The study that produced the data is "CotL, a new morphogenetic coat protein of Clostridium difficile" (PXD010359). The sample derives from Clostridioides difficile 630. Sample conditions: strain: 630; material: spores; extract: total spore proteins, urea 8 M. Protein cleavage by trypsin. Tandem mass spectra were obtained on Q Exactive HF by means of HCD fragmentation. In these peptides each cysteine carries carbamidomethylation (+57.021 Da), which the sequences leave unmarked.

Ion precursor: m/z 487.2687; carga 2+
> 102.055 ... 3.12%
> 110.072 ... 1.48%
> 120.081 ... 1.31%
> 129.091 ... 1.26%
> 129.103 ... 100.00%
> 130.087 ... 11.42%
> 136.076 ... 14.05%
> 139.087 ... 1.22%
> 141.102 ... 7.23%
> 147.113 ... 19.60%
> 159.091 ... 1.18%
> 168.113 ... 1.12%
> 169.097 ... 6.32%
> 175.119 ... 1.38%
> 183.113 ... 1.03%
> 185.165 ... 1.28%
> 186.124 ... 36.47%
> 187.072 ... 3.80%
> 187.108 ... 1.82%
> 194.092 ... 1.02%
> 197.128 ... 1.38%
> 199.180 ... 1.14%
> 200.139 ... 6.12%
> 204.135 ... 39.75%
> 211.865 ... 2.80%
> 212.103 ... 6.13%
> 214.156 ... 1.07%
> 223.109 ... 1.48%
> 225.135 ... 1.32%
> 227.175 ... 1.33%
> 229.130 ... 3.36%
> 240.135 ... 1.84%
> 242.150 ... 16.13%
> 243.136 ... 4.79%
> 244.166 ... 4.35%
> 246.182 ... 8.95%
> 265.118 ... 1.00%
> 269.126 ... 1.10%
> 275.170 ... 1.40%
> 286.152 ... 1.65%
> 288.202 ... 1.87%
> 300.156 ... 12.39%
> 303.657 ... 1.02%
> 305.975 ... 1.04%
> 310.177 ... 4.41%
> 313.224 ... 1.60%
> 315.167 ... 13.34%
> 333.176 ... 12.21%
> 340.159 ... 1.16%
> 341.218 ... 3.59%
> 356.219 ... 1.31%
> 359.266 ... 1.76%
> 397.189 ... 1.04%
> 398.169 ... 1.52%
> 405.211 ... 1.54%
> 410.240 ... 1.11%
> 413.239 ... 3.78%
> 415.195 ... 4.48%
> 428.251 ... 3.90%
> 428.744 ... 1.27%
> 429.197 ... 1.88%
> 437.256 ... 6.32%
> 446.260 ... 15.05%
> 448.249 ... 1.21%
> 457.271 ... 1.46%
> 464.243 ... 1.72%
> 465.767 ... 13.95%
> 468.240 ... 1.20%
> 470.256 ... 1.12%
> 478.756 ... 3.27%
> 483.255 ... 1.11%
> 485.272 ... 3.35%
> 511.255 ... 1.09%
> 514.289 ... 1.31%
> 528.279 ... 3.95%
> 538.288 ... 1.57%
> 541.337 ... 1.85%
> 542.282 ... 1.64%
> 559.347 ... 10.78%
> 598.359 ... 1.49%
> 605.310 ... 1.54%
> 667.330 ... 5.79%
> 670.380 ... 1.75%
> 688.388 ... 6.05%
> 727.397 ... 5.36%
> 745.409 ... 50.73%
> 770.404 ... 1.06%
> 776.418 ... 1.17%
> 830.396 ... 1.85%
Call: (+43.01)-GKGEILEGK
Conf.: good, 90%
Elemental formula: C41H72N12O15; Calculated monoisotopic mass: 972.5240 Da; Bonds covered: 8 of 8; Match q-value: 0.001; Protein match: Electron transfer flavoprotein small subunit (etfB1, Q188I4); Location: 235-243; Residues whose order the peaks leave open: none
Labelled peaks: {"102.055": "Imm-E", "129.103": "y1-H2O", "130.087": "y1-NH3", "147.113": "y1", "186.124": "y2-H2O", "187.072": "int. GE", "187.108": "y2-NH3", "199.180": "int. IL-CO", "204.135": "y2", "212.103": "b2-NH3", "227.175": "int. IL", "229.130": "b2", "243.136": "int. EI", "269.126": "b3-NH3", "286.152": "b3", "300.156": "int. GEI", "315.167": "y3-H2O", "333.176": "y3", "356.219": "int. EIL", "398.169": "b4-NH3", "405.211": "b8-H2O++", "413.239": "int. GEIL", "415.195": "b4", "428.251": "y4-H2O", "428.744": "y8-NH3++", "437.256": "y8++", "446.260": "y4", "478.756": "prec-NH3++", "511.255": "b5-NH3", "528.279": "b5", "541.337": "y5-H2O", "559.347": "y5", "670.380": "y6-H2O", "688.388": "y6", "727.397": "y7-H2O", "745.409": "y7", "770.404": "b7"}